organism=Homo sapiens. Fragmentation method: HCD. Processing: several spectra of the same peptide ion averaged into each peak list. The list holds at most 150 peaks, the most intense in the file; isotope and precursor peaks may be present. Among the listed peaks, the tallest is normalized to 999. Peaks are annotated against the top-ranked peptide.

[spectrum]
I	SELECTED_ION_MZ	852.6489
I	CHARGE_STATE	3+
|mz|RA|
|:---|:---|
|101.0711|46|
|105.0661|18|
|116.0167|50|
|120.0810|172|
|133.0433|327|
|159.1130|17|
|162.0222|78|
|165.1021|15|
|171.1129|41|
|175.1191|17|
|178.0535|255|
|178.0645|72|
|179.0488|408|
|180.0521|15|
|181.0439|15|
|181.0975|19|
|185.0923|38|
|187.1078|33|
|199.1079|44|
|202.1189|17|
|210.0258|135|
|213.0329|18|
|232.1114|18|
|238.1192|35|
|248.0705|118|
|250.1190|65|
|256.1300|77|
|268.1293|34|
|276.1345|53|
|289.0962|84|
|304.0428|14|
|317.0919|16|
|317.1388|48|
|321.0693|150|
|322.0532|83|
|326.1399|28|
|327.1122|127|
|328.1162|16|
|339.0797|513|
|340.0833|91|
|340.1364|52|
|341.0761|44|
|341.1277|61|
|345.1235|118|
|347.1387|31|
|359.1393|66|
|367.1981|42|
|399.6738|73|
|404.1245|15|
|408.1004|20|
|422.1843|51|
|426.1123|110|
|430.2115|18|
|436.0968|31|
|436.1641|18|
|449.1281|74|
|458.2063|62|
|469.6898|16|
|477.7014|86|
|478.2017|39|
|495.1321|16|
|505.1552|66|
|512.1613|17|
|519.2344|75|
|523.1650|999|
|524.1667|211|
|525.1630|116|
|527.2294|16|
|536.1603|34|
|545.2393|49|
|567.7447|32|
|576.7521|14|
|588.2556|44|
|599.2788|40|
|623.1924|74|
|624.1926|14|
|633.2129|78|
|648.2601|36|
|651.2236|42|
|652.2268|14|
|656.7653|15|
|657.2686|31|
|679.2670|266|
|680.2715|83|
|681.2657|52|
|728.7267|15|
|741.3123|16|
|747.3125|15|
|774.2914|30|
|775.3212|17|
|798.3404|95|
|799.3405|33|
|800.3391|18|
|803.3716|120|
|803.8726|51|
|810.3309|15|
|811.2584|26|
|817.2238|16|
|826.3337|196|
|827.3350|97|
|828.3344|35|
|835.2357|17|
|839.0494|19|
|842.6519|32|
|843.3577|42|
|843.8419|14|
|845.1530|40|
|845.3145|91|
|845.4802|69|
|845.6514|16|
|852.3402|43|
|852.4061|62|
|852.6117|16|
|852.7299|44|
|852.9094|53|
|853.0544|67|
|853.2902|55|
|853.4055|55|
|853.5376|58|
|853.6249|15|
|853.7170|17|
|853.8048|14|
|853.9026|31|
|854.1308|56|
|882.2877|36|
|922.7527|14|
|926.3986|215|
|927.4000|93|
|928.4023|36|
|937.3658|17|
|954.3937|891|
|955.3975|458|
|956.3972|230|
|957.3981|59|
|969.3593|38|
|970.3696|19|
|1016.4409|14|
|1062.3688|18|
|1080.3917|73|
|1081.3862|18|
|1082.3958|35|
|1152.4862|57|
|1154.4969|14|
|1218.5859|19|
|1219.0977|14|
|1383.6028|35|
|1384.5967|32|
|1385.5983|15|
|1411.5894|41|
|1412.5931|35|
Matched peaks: imm. Q = 101.0711, imm. F = 120.0810, a1 = 133.0433, internal VS-CO = 159.1130, internal PT-CO = 171.1129, y1 = 179.0488, y1 13C = 180.0521, internal PT-H2O = 181.0975, internal PS = 185.0923, internal VS = 187.1078, internal PT = 199.1079, internal SC(cam) = 248.0705, internal FQ = 276.1345, internal C(cam)Q = 289.0962, b2 = 317.1388, y2-H2O = 321.0693, internal PSC(cam)-H2O = 327.1122, internal PSC(cam)-H2O 13C = 328.1162, y2 = 339.0797, y2 13C = 340.0833, b5++ = 340.1364, internal PTC(cam)-H2O = 341.1277, internal PSC(cam) = 345.1235, internal C(cam)VS = 347.1387, internal PTC(cam) = 359.1393, y3-H2O = 408.1004, y3 = 426.1123, internal C(cam)FQ = 436.1641, internal C(cam)C(cam)Q = 449.1281, internal PTC(cam)V = 458.2063, b7++ = 477.7014, b7++ 13C = 478.2017, internal SSC(cam)C(cam) = 495.1321, y4-H2O = 505.1552, b4 = 519.2344, y4 = 523.1650, y4 13C = 524.1667, y4 13C2 = 525.1630, internal SC(cam)C(cam)Q = 536.1603, internal PTC(cam)VS = 545.2393, b9-H2O++ = 567.7447, b9++ = 576.7521, y5-H2O = 633.2129, y5 = 651.2236, y5 13C = 652.2268, b10++ = 656.7653, b5 = 679.2670, b5 13C = 680.2715, b5 13C2 = 681.2657, a6 = 798.3404, a6 13C = 799.3405, a6 13C2 = 800.3391, y6 = 811.2584, b6 = 826.3337, b6 13C = 827.3350, b6 13C2 = 828.3344, a7 = 926.3986, a7 13C = 927.4000, a7 13C2 = 928.4023, b7-NH3 = 937.3658, b7 = 954.3937, b7 13C = 955.3975, b7 13C2 = 956.3972, b7 13C3 = 957.3981, b9 = 1152.4862, a11 = 1383.6028, a11 13C = 1384.5967, a11 13C2 = 1385.5983, b11 = 1411.5894, b11 13C = 1412.5931
Suggested sequence: C(cam)RTTC(cam)FQPTC(cam)VSSC(cam)C(cam)QPSC(cam)C(cam)
Confidence in the match: 99%
Calculated mass: 2554.9248 Da; Intensity explained: 72%; Order not shown by the fragments: C1-R2, P8-T9, S12-C14